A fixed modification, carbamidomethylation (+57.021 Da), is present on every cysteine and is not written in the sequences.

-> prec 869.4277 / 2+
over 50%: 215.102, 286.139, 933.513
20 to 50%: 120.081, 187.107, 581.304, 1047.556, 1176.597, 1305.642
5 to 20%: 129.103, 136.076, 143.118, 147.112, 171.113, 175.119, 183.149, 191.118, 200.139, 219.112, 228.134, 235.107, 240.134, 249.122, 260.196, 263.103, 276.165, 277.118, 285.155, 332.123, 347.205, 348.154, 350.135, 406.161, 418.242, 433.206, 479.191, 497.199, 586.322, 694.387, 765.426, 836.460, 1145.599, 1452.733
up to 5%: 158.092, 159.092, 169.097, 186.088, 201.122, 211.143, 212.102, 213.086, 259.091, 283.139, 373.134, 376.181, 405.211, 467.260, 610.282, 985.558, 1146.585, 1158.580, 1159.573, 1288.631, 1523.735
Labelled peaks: 175.12 = y1 +R, 276.17 = y2 +T, 347.21 = y3 +A, 418.24 = y4 +A, 581.30 = y5 +Y, 694.39 = y6 +I, 765.43 = y7 +A, 836.46 = y8 +A, 933.51 = y9 +P, 467.26 = y9²⁺, 1047.56 = y10 +N, 1176.60 = y11 +E, 1305.64 = y12 +E, 1523.74 = y14 +AF, 215.10 = b2 +DV, 286.14 = b3 +A, 433.21 = b4 +F, 158.09 = y1-NH3, 1158.58 = y11-H2O, 1159.57 = y11-NH3, 187.11 = a2, 405.21 = a4, 143.12 = int VA-CO, 169.10 = int PA, 171.11 = int VA, 191.12 = int AF-CO, 212.10 = int NP, 219.11 = int AF, 235.11 = int YA, 240.13 = int PAA, 249.12 = int FE-CO, 259.09 = int EE, 277.12 = int FE, 283.14 = int NPA, 348.15 = int AFE, 373.13 = int EEN, 406.16 = int FEE, 120.08 = immonium F, 136.08 = immonium Y
Possible identities:
  DVAFEENPAAIYAATR (99%)
Elemental formula: C77H116N20O26
Calculated mass: 1736.8370 Da
Precursor mass error: +2.2 ppm
Share of listed intensity explained: 80%
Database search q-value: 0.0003
Measured neutral mass: 1736.841 Da

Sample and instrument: Experimental condition: organism: human gut metagenome; material: feces. Protein digestion was performed with trypsin. Instrument | Q Exactive HF.